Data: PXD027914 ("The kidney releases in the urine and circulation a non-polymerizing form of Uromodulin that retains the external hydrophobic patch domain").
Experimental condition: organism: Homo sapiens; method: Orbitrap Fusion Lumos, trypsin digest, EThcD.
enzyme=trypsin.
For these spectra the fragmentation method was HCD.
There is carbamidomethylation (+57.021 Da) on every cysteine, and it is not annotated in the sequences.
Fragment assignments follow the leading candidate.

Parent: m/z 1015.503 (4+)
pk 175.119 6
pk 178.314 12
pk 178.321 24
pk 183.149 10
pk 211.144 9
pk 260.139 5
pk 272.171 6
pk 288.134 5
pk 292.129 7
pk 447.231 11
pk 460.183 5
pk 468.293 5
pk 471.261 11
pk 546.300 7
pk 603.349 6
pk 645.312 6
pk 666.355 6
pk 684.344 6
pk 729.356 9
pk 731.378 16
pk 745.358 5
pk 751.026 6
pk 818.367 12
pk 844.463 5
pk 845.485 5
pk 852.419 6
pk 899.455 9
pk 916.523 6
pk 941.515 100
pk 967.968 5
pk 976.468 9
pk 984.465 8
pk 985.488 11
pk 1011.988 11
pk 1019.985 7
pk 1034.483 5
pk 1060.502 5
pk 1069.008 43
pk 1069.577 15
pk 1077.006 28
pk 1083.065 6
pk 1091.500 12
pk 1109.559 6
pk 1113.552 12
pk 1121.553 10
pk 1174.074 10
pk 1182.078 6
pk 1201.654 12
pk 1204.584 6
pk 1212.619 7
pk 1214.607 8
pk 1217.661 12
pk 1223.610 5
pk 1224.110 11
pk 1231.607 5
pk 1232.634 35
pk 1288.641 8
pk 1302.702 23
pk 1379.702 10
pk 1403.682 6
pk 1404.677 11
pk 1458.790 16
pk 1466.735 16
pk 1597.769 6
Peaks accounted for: 175.119 [y1 +R], 447.231 [y4 +SGQ], 546.300 [y5 +V], 731.378 [y7 +GQ], 844.463 [y8 +L], 941.515 [y9 +P], 471.261 [y9++], 1069.577 [y10 +Q], 1232.634 [y11 +Y], 1379.702 [y12 +F], 1466.735 [y13 +S], 1597.769 [y14 +M], 684.344 [b7], 984.465 [b18++], 1019.985 [b19++ +A], 1077.006 [b20++ +N], 1182.078 [b22++ +PL], 1231.607 [b23++ +V], 183.149 [int. PL-CO], 211.144 [int. PL], 292.129 [int. YQ]
Candidate sequences:
#1 FAAHSAVVDM[+15.9949]QHLNSLTEANPLVMSFYQPLGQVSGQR - moderate
#2 FAAHSAVVDMQHLNSLTEANPLVM[+15.9949]SFYQPLGQVSGQR - very low